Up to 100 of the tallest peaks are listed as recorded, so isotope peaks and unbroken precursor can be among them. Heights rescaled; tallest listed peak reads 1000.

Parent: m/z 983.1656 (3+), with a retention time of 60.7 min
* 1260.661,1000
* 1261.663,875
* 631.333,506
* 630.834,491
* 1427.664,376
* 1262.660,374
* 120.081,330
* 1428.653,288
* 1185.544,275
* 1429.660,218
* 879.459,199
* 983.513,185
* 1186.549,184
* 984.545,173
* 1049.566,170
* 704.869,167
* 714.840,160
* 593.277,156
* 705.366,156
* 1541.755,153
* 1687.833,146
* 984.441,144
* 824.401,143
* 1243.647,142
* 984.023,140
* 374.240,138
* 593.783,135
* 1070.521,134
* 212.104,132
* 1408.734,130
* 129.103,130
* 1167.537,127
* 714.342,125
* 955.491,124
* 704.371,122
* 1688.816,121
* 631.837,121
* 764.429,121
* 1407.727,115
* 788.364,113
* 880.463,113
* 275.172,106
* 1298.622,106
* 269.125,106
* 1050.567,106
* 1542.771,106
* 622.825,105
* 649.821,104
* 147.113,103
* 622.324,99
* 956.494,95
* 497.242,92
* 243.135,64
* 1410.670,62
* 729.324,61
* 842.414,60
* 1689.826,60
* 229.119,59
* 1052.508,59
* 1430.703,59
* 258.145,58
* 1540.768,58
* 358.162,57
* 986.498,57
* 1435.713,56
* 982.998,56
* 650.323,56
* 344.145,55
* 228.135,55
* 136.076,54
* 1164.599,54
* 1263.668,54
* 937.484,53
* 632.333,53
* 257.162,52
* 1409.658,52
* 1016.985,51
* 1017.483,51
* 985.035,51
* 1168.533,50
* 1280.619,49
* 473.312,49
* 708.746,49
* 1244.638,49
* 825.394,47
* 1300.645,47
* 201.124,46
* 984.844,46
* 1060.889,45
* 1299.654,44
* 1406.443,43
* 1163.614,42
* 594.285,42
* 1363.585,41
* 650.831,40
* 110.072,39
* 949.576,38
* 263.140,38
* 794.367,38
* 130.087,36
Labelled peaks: 147.11 is y1; 275.17 is y2; 374.24 is y3; 473.31 is y4; 764.43 is y6; 879.46 is y7; 1049.57 is y9; 1163.61 is y10; 1260.66 is y11; 630.83 is y11 2+; 1407.73 is y12; 704.37 is y12 2+; 729.32 is b6; 842.41 is b7; 955.49 is b8; 1070.52 is b9; 1185.54 is b10; 593.28 is b10 2+; 1298.62 is b11; 649.82 is b11 2+; 1427.66 is b12; 714.34 is b12 2+; 1540.77 is b13; 1687.83 is b14; 129.10 is y1-H2O; 130.09 is y1-NH3; 257.16 is y2-H2O; 258.15 is y2-NH3; 1243.65 is y11-NH3; 622.32 is y11-NH3 2+; 824.40 is b7-H2O; 937.48 is b8-H2O; 1052.51 is b9-H2O; 1167.54 is b10-H2O; 1280.62 is b11-H2O; 1409.66 is b12-H2O; 201.12 is internal-LD-CO; 212.10 is internal-PN; 228.14 is internal-QV; 229.12 is internal-LD; 243.14 is internal-LE; 269.13 is internal-PNG; 344.15 is internal-LDD; 358.16 is internal-DLE; 110.07 is imm. H; 120.08 is imm. F; 136.08 is imm. Y; 593.78 is b10 2+ 13C; 594.29 is b10 2+ 13C2; 622.83 is y11-NH3 2+ 13C; 631.33 is y11 2+ 13C; 631.84 is y11 2+ 13C2; 632.33 is y11 2+ 13C3; 650.32 is b11 2+ 13C; 704.87 is y12 2+ 13C; 705.37 is y12 2+ 13C2; 714.84 is b12 2+ 13C; 880.46 is y7 13C; 956.49 is b8 13C; 1050.57 is y9 13C; 1168.53 is b10-H2O 13C; 1186.55 is b10 13C; 1261.66 is y11 13C; 1262.66 is y11 13C2; 1263.67 is y11 13C3; 1408.73 is y12 13C; 1410.67 is b12-H2O 13C
Sequence: EFVDHTILDDLELFPNGLDYQVVQK, probability 99%
Monoisotopic mass: 2946.4651 Da
Mass error: +3.3 ppm
Matched intensity: 78%
Cleavages seen: 17 of 24
Protein match: Cyclin-dependent kinase-like 2 (CDKL2, Q92772)
Residues: 81-105
Organism: Homo sapiens

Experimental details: The sample analysed here came from Homo sapiens. Fragmentation was carried out by HCD.